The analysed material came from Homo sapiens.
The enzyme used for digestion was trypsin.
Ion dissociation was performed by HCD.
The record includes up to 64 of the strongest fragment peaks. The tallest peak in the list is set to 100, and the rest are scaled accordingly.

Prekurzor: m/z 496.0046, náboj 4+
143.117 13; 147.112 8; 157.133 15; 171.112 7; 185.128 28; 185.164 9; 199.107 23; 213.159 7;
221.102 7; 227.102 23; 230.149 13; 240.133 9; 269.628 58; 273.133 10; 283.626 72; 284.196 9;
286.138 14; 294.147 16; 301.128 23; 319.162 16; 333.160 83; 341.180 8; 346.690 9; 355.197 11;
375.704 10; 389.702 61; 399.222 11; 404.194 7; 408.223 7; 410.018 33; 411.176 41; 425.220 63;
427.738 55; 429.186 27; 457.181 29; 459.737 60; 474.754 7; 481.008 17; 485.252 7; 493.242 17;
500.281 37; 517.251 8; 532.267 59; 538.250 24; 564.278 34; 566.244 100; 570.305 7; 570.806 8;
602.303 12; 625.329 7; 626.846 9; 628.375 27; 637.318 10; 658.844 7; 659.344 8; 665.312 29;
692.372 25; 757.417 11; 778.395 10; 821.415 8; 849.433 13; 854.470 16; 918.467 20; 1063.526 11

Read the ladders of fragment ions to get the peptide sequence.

Given a precursor m/z of 496.0046 and a charge of 4+, the neutral mass equals 1979.989 Da.

y fragments, read from the C-terminus, starting with one water and one proton (19.018):
y1 147.112: +128.094 = K
y2 294.147: +147.035 = M(+15.99)
y4 493.242: +199.095 = possibly A + Q (order not shown)
y5 564.278: +71.036 = A
y6 692.372: +128.094 = K
y7 821.415: +129.043 = E
y8 918.467: +97.052 = P
Subtracting the last y ion from MH+: 1062.53 = an open gap

b-ion series, N-terminus onward, starting at 1.007 (a proton):
b2 301.128: +300.121 = possibly H + Y, or N + W (order not shown)
b3 429.186: +128.058 = Q
b4 566.244: +137.058 = H
b5 665.312: +99.068 = V
b6 778.395: +113.083 = L/I
b7 849.433: +71.038 = A
b9 1063.526: +214.093 = possibly D + V (order not shown)

What the steps support is <gap 300.121>QHVLA<gap 214.093>PEKA<gap 199.095>M[Oxidation]K; they leave the rest open. L = Leu or Ile.

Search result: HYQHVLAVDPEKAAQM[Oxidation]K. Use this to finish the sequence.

Gap 300.121 -> HY (300.122)
Gap 214.093 -> VD (214.095)
Gap 199.095 -> AQ (199.096)
Its calculated mass is 1979.989 Da, and the precursor gives 1979.989.

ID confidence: confident
What each peak is: 566.24 = b4, 333.16 = b5++, 283.63 = b4++, 425.22 = b7++, 389.70 = b6++, 459.74 = y8++, 532.27 = b9++, 427.74 = y8-CH4SO++, 411.18 = b3-H2O, 500.28 = y5-CH4SO, 564.28 = y5, 665.31 = b5, 185.13 = LA internal, 429.19 = b3, 628.38 = y6-CH4SO, 692.37 = y6, 538.25 = a4, 301.13 = b2, 199.11 = PE-CO internal, 227.10 = PE internal, 918.47 = y8, 493.24 = y4, 854.47 = y8-CH4SO, 294.15 = y2, 157.13 = LA-CO internal, 286.14 = AVD internal, 849.43 = b7, 230.15 = y2-CH4SO, 143.12 = AV-CO internal, 602.30 = y11++, 757.42 = y7-CH4SO, 355.20 = PEK internal, 399.22 = LAVD internal, 1063.53 = b9, 637.32 = a5, 273.13 = a2, 778.40 = b6, 626.85 = y12-CH4SO++, 346.69 = y6++, 185.16 = VL-CO internal, 284.20 = VLA internal, 821.42 = y7, 147.11 = y1, 659.34 = y12++ 13C, 517.25 = y9++, 570.81 = y11-CH4SO++ 13C, 570.31 = y11-CH4SO++, 658.84 = y12++, 213.16 = VL internal, 474.75 = b8++, 485.25 = y9-CH4SO++, 171.11 = AV internal, 625.33 = PEKAAQ internal, 404.19 = y3-H2O